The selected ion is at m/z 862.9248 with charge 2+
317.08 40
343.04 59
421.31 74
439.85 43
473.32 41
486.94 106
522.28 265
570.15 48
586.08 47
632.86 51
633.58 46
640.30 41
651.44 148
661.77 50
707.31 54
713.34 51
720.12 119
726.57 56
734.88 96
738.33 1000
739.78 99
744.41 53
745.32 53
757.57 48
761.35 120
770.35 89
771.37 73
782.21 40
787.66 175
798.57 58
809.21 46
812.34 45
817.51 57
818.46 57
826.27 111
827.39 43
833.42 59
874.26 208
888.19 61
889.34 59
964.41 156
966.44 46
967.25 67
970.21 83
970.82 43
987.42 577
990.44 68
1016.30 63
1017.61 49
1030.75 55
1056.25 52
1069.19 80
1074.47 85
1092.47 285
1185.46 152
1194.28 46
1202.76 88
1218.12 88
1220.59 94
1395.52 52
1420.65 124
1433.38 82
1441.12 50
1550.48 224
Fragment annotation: 522.28 y4+, 651.44 y5+ +E, 738.33 y6+ +S, 964.41 y8+ +LI, 1092.47 y9+ +Q, 1220.59 y10+ +Q, 1420.65 y12+ +SL, 761.35 b6+, 874.26 b7+ +L, 987.42 b8+ +I, 1074.47 b9+ +S, 833.42 y7-H2O+, 1185.46 b10-H2O+
Putative peptide: [+57.0215]-C[+57.0215]SSLQQLISETM[+15.9949]VR
Estimated confidence: likely, 75%
Measured neutral mass: 1723.835 Da

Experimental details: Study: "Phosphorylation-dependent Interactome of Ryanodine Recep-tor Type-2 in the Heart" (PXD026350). Sample species: Mus musculus. Experimental condition: material: heart ventricle lysate. Digested with trypsin. MS instrument: LTQ Orbitrap Discovery | fragmentation: CID. Expect fragment mass errors of up to 0.5 m/z.